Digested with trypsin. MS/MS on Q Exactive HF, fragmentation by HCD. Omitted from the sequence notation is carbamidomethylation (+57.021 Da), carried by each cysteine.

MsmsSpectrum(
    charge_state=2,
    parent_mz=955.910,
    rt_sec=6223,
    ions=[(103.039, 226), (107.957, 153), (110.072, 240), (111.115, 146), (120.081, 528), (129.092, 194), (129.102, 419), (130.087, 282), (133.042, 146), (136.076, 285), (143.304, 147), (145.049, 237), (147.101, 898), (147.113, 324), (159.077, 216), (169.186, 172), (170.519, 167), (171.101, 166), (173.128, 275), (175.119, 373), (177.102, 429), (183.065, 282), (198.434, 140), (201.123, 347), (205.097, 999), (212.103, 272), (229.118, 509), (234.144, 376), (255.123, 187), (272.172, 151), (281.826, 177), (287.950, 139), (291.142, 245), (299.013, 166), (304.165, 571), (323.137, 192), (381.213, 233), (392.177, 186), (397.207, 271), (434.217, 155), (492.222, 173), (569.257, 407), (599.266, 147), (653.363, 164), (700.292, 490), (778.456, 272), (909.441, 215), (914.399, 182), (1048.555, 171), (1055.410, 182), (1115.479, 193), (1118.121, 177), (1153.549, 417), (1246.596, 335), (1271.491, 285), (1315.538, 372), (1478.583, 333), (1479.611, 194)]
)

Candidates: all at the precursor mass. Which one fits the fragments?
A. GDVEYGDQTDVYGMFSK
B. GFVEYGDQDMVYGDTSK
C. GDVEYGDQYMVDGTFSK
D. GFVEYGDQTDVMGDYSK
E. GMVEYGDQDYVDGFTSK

The answer is D.

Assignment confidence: 99%
Fragment annotation:
205.097 b2+
304.165 b3+
120.081 imm. F
700.292 y6+
177.102 a2+
129.102 y1-H2O+
569.257 y5+
234.144 y2+
1315.538 y12+
147.113 y1+
136.076 imm. Y
130.087 y1-NH3+
397.207 y3+
914.399 y8+